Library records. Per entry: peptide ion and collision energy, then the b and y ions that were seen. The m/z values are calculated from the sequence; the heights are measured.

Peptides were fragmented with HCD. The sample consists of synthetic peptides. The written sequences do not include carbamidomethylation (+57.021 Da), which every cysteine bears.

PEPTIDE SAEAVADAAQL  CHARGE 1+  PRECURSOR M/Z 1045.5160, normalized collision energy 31
159.076 / 0.19 = b2
260.160 / 0.19 = y2
288.119 / 0.35 = b3
331.198 / 0.06 = y3
359.156 / 1.00 = b4
458.225 / 0.46 = b5
529.262 / 0.18 = b6
644.289 / 0.25 = b7
715.326 / 0.26 = b8
786.363 / 0.20 = b9

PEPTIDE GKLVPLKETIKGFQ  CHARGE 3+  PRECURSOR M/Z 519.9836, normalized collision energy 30
147.076 / 0.40 = y1
186.124 / 0.38 = b2
240.134 / 0.02 = y4++
248.168 / 0.02 = b5++
294.145 / 0.04 = y2
299.208 / 0.15 = b3
351.166 / 0.04 = y3
398.276 / 0.22 = b4
433.279 / 0.04 = b8++
475.769 / 0.17 = y8++
479.261 / 0.12 = y4
495.329 / 0.04 = b5
532.311 / 0.05 = y9++
580.837 / 1.00 = y10++
592.345 / 0.09 = y5
608.413 / 0.09 = b6
630.372 / 0.26 = y11++
686.914 / 0.26 = y12++
693.393 / 0.15 = y6
736.508 / 0.02 = b7
822.436 / 0.20 = y7
950.531 / 0.08 = y8
1063.615 / 0.02 = y9
1160.667 / 0.07 = y10

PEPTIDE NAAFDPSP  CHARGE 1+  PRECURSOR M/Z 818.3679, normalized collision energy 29
116.071 / 0.06 = y1
186.087 / 0.35 = b2
203.103 / 0.08 = y2
257.124 / 0.36 = b3
300.155 / 1.00 = y3
404.193 / 0.15 = b4
415.182 / 0.47 = y4
519.220 / 0.54 = b5
562.251 / 0.09 = y5
616.273 / 0.05 = b6
633.288 / 0.10 = y6
703.305 / 0.51 = b7

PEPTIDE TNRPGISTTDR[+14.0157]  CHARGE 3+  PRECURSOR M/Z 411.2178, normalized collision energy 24
186.603 / 0.02 = b3++
189.135 / 0.17 = y1
203.108 / 0.04 = y3++
216.098 / 0.05 = b2
253.632 / 0.09 = y4++
263.640 / 0.06 = b5++
297.148 / 0.10 = y5++
304.162 / 0.17 = y2
320.182 / 0.19 = b6++
363.698 / 0.16 = b7++
372.199 / 0.14 = b3
405.209 / 0.89 = y3
414.222 / 0.05 = b8++
430.727 / 0.08 = y8++
506.257 / 0.66 = y4
508.778 / 0.36 = y9++
526.273 / 0.77 = b5
565.799 / 0.70 = y10++
593.289 / 1.00 = y5
639.357 / 0.57 = b6
726.389 / 0.10 = b7
763.394 / 0.04 = y7
827.437 / 0.01 = b8
860.447 / 0.03 = y8

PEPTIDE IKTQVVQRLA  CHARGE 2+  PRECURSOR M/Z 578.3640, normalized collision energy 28
242.186 / 0.43 = b2
343.234 / 0.08 = b3
359.240 / 0.08 = y3
457.775 / 0.05 = y8++
471.293 / 0.03 = b4
477.298 / 0.16 = b8++
487.299 / 0.10 = y4
521.822 / 0.47 = y9++
533.840 / 0.20 = b9++
570.361 / 0.06 = b5
586.367 / 0.24 = y5
685.436 / 0.17 = y6
797.488 / 0.03 = b7
813.494 / 0.25 = y7
914.542 / 1.00 = y8

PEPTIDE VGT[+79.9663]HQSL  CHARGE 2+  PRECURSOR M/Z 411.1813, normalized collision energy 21
110.071 / 0.01 = imm H
132.102 / 0.70 = y1
157.097 / 0.25 = b2
219.134 / 0.60 = y2
302.118 / 0.08 = b5++
338.111 / 0.05 = b3
345.634 / 0.61 = b6++
347.193 / 0.14 = y3
361.647 / 0.05 = y6++
475.170 / 0.14 = b4
484.251 / 0.09 = y4
603.229 / 0.40 = b5
665.265 / 0.11 = y5
690.261 / 0.60 = b6
722.287 / 1.00 = y6

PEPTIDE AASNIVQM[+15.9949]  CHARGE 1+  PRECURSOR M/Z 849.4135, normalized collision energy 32
143.081 / 0.23 = b2
166.053 / 0.54 = y1
230.114 / 0.13 = b3
294.112 / 0.93 = y2
344.156 / 0.64 = b4
393.180 / 0.46 = y3
457.241 / 1.00 = b5
556.309 / 0.30 = b6
684.367 / 0.08 = b7

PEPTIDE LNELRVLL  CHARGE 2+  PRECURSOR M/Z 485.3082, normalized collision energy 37
132.102 / 0.51 = y1
228.134 / 0.28 = b2
245.186 / 0.13 = y2
500.355 / 0.35 = y4
613.440 / 0.68 = y5
626.362 / 0.26 = b5
725.430 / 0.22 = b6
742.482 / 0.91 = y6
856.525 / 1.00 = y7

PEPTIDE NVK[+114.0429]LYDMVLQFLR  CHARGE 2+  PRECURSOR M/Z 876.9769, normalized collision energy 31
175.119 / 0.12 = y1
214.119 / 0.11 = b2
288.203 / 0.06 = y2
435.271 / 0.15 = y3
456.257 / 0.47 = b3
563.330 / 0.15 = y4
569.341 / 0.16 = b4
676.414 / 0.28 = y5
732.404 / 0.08 = b5
770.421 / 0.47 = y11++
775.482 / 0.14 = y6
819.955 / 0.12 = y12++
847.431 / 0.05 = b6
906.523 / 0.25 = y7
1021.550 / 0.48 = y8
1077.540 / 0.03 = b8
1184.613 / 1.00 = y9
1297.697 / 0.78 = y10
1539.835 / 0.15 = y11

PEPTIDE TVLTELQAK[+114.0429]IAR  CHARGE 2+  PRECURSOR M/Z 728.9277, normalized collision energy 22
175.119 / 0.27 = y1
201.123 / 0.27 = b2
246.156 / 0.16 = y2
314.207 / 0.18 = b3
359.240 / 0.19 = y3
415.255 / 0.12 = b4
544.298 / 0.10 = b5
572.328 / 0.28 = y9++
601.378 / 0.16 = y4
628.870 / 1.00 = y10++
657.382 / 0.16 = b6
672.415 / 0.39 = y5
785.440 / 0.11 = b7
800.474 / 0.45 = y6
856.477 / 0.12 = b8
913.558 / 0.42 = y7
1042.600 / 0.28 = y8
1098.615 / 0.13 = b9
1143.648 / 0.41 = y9
1211.699 / 0.12 = b10
1256.732 / 0.19 = y10
1282.737 / 0.14 = b11

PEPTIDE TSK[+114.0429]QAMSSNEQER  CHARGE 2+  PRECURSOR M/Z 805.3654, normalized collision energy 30
175.119 / 0.08 = y1
431.225 / 0.28 = b3
432.220 / 0.14 = y3
559.283 / 0.24 = b4
630.321 / 0.11 = b5
675.306 / 0.10 = y5
711.326 / 0.64 = y11++
754.842 / 0.13 = y12++
761.361 / 0.15 = b6
762.338 / 0.26 = y6
849.370 / 0.96 = y7
980.410 / 0.79 = y8
1051.447 / 1.00 = y9
1179.506 / 0.73 = y10